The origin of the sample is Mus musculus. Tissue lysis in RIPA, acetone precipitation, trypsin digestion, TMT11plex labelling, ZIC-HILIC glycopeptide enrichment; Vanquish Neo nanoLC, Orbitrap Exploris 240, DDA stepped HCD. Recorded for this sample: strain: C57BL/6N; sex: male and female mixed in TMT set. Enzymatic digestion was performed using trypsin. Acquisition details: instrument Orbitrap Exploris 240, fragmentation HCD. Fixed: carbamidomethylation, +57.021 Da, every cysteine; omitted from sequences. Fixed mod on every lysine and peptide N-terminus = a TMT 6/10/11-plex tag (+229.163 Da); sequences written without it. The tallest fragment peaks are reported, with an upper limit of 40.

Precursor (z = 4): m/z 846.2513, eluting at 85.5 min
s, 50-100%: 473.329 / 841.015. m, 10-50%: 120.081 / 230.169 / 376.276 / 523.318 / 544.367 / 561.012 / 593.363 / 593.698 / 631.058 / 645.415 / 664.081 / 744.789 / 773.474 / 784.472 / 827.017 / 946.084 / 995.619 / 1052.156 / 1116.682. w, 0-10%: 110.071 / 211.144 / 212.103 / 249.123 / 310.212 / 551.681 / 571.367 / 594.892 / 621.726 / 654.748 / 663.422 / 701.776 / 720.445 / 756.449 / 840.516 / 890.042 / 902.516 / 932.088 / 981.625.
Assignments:
ion	m/z
immonium H	110.07
immonium F	120.08
internal-LP	211.14
cleaved tag	230.17
internal-FT	249.12
internal-PLV	310.21
y1	376.28
y2	473.33
b9 3+	523.32
y3	544.37
b10 3+	561.01
b3	571.37
b11 3+	593.36
b11 3+ M+1	593.70
b6 2+	594.89
b12 3+	631.06
y4	645.42
b7 2+	663.42
b13 3+	664.08
b14 3+	701.78
b8 2+	720.45
b15 3+	744.79
y5-NH3	756.45
y5	773.47
b9 2+	784.47
b10 2+	841.02
y6	902.52
b12 2+	946.08
b13 2+	995.62
b14 2+	1052.16
b15 2+	1116.68
Match: LLDFIKHNQLPLVIEFTEQTAPK [0.99]
Modified residues: only the fixed ones; Calculated mass: 3380.9680 Da; Bonds covered: 17 of 22; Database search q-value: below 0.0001; Protein: Protein disulfide-isomerase (P4hb, P09103); Location: 227-249; Organism: Mus musculus; Neutral mass: 3380.976 Da; Residues whose order the peaks leave open: L1-D3, F4-K6, F16-T17